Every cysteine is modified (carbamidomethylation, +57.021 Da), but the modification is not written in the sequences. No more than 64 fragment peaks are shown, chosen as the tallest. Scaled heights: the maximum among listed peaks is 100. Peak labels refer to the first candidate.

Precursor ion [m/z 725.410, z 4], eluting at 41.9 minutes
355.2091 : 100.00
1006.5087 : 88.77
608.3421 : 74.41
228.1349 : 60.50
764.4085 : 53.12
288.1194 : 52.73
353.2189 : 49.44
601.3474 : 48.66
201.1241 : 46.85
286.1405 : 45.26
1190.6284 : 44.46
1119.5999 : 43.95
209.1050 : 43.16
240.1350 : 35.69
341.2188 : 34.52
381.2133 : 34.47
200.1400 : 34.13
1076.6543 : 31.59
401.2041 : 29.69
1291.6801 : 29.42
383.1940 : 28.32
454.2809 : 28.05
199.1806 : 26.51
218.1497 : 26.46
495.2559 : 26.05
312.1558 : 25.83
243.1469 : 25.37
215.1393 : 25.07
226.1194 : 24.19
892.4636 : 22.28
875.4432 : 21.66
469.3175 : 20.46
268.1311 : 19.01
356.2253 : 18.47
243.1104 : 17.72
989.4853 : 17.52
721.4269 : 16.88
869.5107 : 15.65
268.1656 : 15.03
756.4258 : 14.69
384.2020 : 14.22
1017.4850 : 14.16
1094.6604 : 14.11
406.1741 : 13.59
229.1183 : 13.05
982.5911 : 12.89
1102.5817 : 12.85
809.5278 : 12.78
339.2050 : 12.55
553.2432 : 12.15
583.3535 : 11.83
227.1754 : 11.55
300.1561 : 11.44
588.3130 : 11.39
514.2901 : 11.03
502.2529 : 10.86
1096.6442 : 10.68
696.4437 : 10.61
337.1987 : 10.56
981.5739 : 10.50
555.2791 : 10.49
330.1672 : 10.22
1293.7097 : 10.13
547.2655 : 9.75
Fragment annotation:
218.1497	y_2 +AK
355.2091	y_3 +H
454.2809	y_4 +V
601.3474	y_5 +F
201.1241	y_5^3
764.4085	y_6 +Y
892.4636	y_7 +Q
1006.5087	y_8 +N
1119.5999	y_9 +I
1190.6284	y_10 +A
1291.6801	y_11 +T
286.1405	b_3 +EGV
981.5739	b_9
1094.6604	b_10 +I
200.1400	y_2-H2O
337.1987	y_3-H2O
875.4432	y_7-NH3
989.4853	y_8-NH3
1102.5817	y_9-NH3
268.1311	b_3-H2O
381.2133	b_4-H2O
495.2559	b_5-H2O
608.3421	b_6-H2O
721.4269	b_7-H2O
1076.6543	b_10-H2O
199.1806	int LL-CO
209.1050	int HA
215.1393	int LT
227.1754	int LL
228.1349	int IN
229.1183	int DL
243.1104	int NQ
243.1469	int NK
288.1194	int TAD
300.1561	int ADL
312.1558	int DLT-H2O
330.1672	int DLT
341.2188	int INL
384.2020	int FVH
401.2041	int LTAD
406.1741	int NQY
469.3175	int LLNK
547.2655	int YFVH
553.2432	int NQYF
Proposed peptides:
  EGVINLLNKILTADLTAINQYFVHAK - near certain, 99%
Modifications: none
Calculated monoisotopic mass: 2897.6015 Da
Bond coverage: 13 of 25
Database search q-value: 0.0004
Protein: Bacterioferritin (bfrB, A0A0K2G8K8)
Organism: Nitrospira moscoviensis
Precursor neutral mass: 2897.611 Da

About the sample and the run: Sample organism: Nitrospira moscoviensis. The sample: strain: M-1; genome: NZ_CP011801.1; material: cells; medium: NOB mineral salts medium with nitrite; setting: membrane bioreactor, steady state; extract: membrane protein fraction (DDM solubilised). Peptides were generated by digestion with trypsin. Instrument: Q Exactive.